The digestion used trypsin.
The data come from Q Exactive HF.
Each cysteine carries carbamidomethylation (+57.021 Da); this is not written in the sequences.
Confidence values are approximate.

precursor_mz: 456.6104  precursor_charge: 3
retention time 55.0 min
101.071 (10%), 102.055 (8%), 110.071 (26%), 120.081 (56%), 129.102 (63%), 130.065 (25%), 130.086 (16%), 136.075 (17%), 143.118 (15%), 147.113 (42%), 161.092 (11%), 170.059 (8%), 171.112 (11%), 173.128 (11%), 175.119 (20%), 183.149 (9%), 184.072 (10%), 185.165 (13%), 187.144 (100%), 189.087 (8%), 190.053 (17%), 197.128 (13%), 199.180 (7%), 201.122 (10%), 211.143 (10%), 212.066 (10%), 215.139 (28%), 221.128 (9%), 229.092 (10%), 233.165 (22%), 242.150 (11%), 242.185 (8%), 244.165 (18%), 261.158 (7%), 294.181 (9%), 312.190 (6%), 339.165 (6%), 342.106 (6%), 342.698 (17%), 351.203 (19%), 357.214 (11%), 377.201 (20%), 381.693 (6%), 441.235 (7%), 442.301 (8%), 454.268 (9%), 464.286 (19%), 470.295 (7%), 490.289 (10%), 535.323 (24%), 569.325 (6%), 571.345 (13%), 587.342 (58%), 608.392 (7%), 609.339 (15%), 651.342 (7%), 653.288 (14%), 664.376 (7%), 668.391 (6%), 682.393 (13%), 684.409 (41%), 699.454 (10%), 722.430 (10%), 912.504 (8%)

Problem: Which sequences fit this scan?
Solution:
1. TILKDLPPLTEK (confidence 99%)

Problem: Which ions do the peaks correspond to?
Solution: 102.055 is imm. E, 129.102 is y1-H2O, 130.086 is y1-NH3, 147.113 is y1, 187.144 is a2, 197.128 is b2-H2O, 215.139 is b2, 294.181 is PLT-H2O internal, 312.190 is PLT internal, 342.698 is y6²⁺, 357.214 is LKD internal, 377.201 is y3, 441.235 is PLTE internal, 454.268 is KDLP internal, 470.295 is ILKD internal, 490.289 is y4, 569.325 is y5-H2O, 571.345 is b5, 587.342 is y5, 684.409 is prec²⁺, 912.504 is y8